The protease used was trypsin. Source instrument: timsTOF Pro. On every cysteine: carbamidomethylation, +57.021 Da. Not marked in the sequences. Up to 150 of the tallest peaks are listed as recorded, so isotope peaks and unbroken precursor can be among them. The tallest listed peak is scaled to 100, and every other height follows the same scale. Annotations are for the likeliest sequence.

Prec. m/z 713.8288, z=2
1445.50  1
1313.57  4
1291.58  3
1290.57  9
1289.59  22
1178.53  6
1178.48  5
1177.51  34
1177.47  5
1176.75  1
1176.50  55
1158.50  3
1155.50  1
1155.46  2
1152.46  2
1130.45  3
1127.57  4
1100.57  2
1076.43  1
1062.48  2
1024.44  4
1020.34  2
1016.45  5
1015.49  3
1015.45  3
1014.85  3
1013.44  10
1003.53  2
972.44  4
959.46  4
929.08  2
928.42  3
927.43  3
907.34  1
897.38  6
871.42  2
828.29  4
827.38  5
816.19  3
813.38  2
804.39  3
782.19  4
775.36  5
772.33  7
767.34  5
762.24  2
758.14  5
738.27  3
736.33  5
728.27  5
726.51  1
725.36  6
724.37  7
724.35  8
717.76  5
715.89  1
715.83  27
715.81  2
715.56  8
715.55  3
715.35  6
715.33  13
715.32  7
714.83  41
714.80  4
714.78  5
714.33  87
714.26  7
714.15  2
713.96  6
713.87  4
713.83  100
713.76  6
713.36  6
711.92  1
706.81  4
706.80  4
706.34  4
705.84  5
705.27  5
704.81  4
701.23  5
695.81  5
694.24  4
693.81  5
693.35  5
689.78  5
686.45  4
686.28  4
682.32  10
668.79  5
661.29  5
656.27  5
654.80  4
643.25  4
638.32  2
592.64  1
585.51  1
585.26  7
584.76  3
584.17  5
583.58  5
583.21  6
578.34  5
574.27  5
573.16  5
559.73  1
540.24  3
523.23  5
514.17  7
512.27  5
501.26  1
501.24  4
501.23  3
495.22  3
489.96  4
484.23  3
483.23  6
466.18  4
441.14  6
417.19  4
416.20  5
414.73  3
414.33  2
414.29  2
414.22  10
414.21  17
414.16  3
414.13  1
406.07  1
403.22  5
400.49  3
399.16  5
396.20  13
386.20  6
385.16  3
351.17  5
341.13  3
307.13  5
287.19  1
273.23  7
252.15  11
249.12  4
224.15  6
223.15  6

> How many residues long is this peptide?
Number of residues: 12.

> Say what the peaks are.
724.37 [y6], 1013.44 [y9 +SSD], 1176.50 [y10 +Y], 1289.59 [y11 +I], 414.22 [b3 +HIY], 501.24 [b4 +S], 1024.44 [b9], 386.20 [y3-NH3], 1158.50 [y10-H2O], 396.20 [b3-H2O], 483.23 [b4-H2O], 772.33 [b7-H2O], 223.15 [a2], 713.83 [p²⁺], 1177.51 [y10 M+1]

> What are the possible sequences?
HIYSSDSSFEVR
How sure: 99%

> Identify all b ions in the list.
b3, b4 and b9.

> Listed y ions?
y6, y9, y10 and y11.

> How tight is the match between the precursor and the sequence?
The computed m/z is 713.8335; the error is therefore -6.6 ppm.

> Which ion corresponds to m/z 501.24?
The ion at m/z 501.24 is b4, corresponding to the first 4 residues (HIYS), charge 1+.